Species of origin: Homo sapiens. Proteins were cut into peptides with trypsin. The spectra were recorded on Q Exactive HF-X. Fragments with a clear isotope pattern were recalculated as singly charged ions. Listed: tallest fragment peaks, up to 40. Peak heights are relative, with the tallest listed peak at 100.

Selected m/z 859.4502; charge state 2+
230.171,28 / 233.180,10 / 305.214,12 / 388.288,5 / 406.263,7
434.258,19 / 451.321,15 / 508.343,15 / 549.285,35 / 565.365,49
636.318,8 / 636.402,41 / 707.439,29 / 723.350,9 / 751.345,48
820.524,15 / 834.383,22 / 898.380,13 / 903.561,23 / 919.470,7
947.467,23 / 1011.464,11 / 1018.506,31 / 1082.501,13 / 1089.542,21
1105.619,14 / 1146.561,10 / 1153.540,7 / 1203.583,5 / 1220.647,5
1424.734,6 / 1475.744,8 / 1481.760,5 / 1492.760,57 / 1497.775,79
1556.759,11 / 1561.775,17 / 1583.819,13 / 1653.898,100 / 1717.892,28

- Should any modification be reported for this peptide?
  Yes (a TMTpro tag on the N-terminus, oxidation on M5 and a TMTpro tag on K11).

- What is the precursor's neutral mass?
  Take the m/z, subtract 1.00728, multiply what remains by 2, and you get 1716.886 Da.

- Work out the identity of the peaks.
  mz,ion
451.32,y1
508.34,y2
565.37,y3
636.40,y4
707.44,y5
820.52,y6
434.26,b1
549.29,b2
636.32,b3
751.35,b4
898.38,b5
1011.46,b6
1082.50,b7
1153.54,b8
903.56,y7-CH4SO
1105.62,y9-CH4SO
1220.65,y10-CH4SO
834.38,b5-CH4SO
947.47,b6-CH4SO
1018.51,b7-CH4SO
1089.54,b8-CH4SO
1146.56,b9-CH4SO
1203.58,b10-CH4SO
406.26,a1
723.35,a4
1717.89,precursor
305.21,cleaved tag

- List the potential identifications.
  (tmtpro)-EDSDM(ox)LAAGGK(tmtpro) [99%]